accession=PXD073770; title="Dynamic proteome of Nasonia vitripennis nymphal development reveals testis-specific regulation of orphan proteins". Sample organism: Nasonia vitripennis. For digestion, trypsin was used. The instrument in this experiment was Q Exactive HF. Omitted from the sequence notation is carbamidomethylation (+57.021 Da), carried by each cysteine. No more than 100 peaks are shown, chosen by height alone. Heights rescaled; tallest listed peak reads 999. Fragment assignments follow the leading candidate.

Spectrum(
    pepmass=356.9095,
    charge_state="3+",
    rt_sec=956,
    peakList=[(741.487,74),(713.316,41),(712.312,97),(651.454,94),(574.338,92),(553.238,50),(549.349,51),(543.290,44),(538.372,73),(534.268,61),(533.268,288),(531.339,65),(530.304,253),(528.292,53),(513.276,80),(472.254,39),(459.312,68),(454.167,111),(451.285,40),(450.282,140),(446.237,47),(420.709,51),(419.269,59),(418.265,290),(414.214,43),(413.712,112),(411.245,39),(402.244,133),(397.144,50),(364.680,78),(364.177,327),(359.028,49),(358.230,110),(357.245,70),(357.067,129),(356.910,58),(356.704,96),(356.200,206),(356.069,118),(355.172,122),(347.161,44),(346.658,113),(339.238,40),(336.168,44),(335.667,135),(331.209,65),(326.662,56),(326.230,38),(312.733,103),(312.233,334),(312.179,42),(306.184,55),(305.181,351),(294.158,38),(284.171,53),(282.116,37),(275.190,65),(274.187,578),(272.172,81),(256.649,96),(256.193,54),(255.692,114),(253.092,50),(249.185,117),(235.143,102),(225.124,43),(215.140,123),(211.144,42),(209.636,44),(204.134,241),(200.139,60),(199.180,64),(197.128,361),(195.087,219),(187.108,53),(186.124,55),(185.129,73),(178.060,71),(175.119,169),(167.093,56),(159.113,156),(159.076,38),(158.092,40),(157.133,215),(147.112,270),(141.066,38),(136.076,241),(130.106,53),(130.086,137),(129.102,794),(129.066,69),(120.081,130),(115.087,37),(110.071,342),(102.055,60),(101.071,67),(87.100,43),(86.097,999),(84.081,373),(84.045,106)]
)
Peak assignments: y1 = 147.112 | y2 = 204.134 | y3 = 305.181 | y4 = 418.265 | y4^2 = 209.636 | y7 = 741.487 | b2 = 200.139 | b5 = 538.372 | b6 = 651.454 | b6^2 = 326.230 | y1-H2O = 129.102 | y1-NH3 = 130.086 | y2-H2O = 186.124 | y2-NH3 = 187.108 | precursor^3 = 356.910 | int(KPL) = 339.238 | immonium K-NH3 = 84.081 | immonium L/I = 86.097 | immonium L/I M+1 = 87.100 | y1-H2O M+1 = 130.106 | y3 M+1 = 306.184 | precursor^3 M+1 = 357.245 | y4 M+1 = 419.269
Call: AKKPLIITGK
Confidence: 0.99
PTMs: none | Molecular formula: C50H93N13O12 | Theoretical neutral mass: 1067.7067 Da | Precursor mass error: +0.0 ppm | Backbone bonds with an ion: 7 of 9 | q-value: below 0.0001 | Source protein: 2-hydroxyacyl-CoA lyase (100123260, A0A7M7G927) | Location: 203-212 | Taxon: Nasonia vitripennis | Residues the ladder does not order: A1-K2, P4-L5